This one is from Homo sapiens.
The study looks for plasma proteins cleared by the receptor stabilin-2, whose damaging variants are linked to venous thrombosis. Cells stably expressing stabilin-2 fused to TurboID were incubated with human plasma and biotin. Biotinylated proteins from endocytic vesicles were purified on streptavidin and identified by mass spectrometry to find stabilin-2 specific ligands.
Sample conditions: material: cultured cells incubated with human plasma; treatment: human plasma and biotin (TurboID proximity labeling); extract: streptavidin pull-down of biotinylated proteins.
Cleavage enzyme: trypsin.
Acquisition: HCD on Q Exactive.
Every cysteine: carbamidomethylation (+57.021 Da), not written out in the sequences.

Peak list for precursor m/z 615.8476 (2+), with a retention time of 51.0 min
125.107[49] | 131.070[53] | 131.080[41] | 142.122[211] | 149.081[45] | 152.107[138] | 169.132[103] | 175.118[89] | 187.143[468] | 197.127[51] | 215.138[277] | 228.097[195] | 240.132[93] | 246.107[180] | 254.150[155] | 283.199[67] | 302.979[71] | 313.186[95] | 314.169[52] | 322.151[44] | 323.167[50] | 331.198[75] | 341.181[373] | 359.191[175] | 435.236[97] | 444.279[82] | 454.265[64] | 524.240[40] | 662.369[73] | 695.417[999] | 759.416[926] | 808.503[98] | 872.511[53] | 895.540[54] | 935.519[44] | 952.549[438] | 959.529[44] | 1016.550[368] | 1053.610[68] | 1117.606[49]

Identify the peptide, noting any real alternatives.
1) LTGSLPNLLM(ox)R [0.99]

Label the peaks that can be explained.
175.118 (y1+); 187.143 (a2+); 197.127 (b2-H2O+); 215.138 (b2+); 228.097 (int. TGS-H2O); 246.107 (int. TGS); 254.150 (b3-H2O+); 322.151 (y2+); 331.198 (a4+); 341.181 (b4-H2O+); 359.191 (b4+); 435.236 (y3+); 454.265 (b5-H2O+); 662.369 (y5+); 695.417 (y6-CH4SO+); 759.416 (y6+); 808.503 (y7-CH4SO+); 952.549 (y9-CH4SO+); 959.529 (y8+); 1016.550 (y9+); 1117.606 (y10+)

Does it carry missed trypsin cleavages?
It has none.

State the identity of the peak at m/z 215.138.
The peak at m/z 215.138 comes from b2+, that is, the first 2 residues (LT), charge 1+.

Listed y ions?
y1, y2, y3, y5, y6, y8, y9 and y10.

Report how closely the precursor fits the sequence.
The calculated value is m/z 615.8474, and the resulting error is +0.4 ppm.